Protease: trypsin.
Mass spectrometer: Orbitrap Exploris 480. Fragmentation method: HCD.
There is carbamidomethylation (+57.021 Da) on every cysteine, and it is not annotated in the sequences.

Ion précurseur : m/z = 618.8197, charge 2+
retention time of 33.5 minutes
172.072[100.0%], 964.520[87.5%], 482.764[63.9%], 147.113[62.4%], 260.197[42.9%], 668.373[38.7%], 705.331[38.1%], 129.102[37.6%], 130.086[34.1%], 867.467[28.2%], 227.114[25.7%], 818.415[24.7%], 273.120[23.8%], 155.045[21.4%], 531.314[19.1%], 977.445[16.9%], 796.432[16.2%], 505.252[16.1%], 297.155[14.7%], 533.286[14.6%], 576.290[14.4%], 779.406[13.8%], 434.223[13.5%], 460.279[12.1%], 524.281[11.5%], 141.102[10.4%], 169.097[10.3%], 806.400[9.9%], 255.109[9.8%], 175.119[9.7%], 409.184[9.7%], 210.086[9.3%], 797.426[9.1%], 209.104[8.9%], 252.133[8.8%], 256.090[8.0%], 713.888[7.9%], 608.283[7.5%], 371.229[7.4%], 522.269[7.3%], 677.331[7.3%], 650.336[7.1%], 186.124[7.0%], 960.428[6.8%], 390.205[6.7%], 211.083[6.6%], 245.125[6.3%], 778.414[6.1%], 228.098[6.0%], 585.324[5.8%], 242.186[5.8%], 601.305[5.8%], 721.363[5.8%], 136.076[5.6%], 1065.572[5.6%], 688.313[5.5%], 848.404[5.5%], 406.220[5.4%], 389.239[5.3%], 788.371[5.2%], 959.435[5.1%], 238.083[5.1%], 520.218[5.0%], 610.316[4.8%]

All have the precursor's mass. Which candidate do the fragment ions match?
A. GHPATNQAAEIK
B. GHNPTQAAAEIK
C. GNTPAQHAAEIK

It's C: GNTPAQHAAEIK.

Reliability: confident
Interpreted peaks: y1 147.113, y2 260.197, y3 389.239, y4 460.279, y5 531.314, y6 668.373, y7 796.432, y8 867.467, y9 964.520, y9^2 482.764, y10 1065.572, y10^2 533.286, b2 172.072, b3 273.120, b9 848.404, b10 977.445, y1-18 129.102, y1-17 130.086, y2-18 242.186, y3-18 371.229, y7-18 778.414, y7-17 779.406, y7-17^2 390.205, y10-18^2 524.281, b2-17 155.045, b3-18 255.109, b3-17 256.090, b7-18 688.313, b10-18 959.435, a3 245.125, internal-PA-28 141.102, internal-PA 169.097, internal-HA 209.104, internal-PAQ 297.155, internal-HAAE 409.184, internal-PAQHA 505.252, internal-PAQHAA 576.290